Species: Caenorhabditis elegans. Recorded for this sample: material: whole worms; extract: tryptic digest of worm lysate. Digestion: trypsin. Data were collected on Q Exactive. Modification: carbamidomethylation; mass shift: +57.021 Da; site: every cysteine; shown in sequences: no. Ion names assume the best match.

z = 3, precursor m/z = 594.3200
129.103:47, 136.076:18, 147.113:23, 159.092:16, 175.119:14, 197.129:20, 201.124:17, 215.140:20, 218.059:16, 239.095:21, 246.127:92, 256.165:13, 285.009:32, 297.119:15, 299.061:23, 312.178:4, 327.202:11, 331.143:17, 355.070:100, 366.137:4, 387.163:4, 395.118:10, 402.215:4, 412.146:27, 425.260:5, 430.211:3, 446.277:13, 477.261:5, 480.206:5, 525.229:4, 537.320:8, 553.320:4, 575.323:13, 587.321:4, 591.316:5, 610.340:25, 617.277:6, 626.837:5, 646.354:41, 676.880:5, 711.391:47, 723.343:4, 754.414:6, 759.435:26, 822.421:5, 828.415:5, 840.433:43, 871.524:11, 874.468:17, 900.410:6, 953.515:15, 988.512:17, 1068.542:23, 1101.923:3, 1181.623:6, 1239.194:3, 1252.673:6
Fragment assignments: 175.119: y1 | 312.178: y2 | 425.260: y3 | 553.320: y4 | 610.340: y5 | 711.391: y6 | 840.433: y7 | 953.515: y8 | 477.261: y8^2+ | 1068.542: y9 | 1181.623: y10 | 591.316: y10^2+ | 1252.673: y11 | 626.837: y11^2+ | 754.414: y14^2+ | 331.143: b3 | 430.211: b4 | 822.421: y7-H2O | 246.127: a2 | 402.215: a4 | 256.165: int. GVV | 327.202: int. GVVA
Peptide matches: {"CIGVVALDIETGQIHR": "very strong"}
Molecular formula: C76H129N23O24S
Calculated mass: 1779.9302 Da
Intensity explained: 37%
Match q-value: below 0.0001
Protein: Succinate dehydrogenase [ubiquinone] flavoprotein subunit, mitochondrial (sdha-2, O44954)
Protein positions: 205-220
Taxon: Caenorhabditis elegans
Probable second peptide in the scan: EANDLAEWIK [z=2] - 147.113: y1 | 446.277: y3 | 646.354: y5 | 759.435: y6 | 874.468: y7 | 988.512: y8